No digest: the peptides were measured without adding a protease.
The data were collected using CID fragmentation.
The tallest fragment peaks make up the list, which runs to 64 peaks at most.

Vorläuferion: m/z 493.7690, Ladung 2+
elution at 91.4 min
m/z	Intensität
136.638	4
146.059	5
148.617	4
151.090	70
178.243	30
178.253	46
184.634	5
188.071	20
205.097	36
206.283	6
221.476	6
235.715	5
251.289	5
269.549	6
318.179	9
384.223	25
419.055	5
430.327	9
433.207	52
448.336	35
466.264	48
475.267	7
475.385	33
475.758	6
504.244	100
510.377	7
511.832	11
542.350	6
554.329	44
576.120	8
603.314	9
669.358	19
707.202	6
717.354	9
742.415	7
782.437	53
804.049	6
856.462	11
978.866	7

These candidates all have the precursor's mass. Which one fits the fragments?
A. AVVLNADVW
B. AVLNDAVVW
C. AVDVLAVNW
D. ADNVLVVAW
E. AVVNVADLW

Answer E: AVVNVADLW. Matched b and y fragment ions: 3 for A, 2 for B, 2 for C, 2 for D and 10 for E.

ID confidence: very strong
Ion assignments: 504.244 [y4], 782.437 [b8], 433.207 [y3], 466.264 [b5-NH3], 554.329 [b6], 205.097 [y1], 384.223 [b4], 669.358 [b7], 318.179 [y2], 603.314 [y5], 717.354 [y6]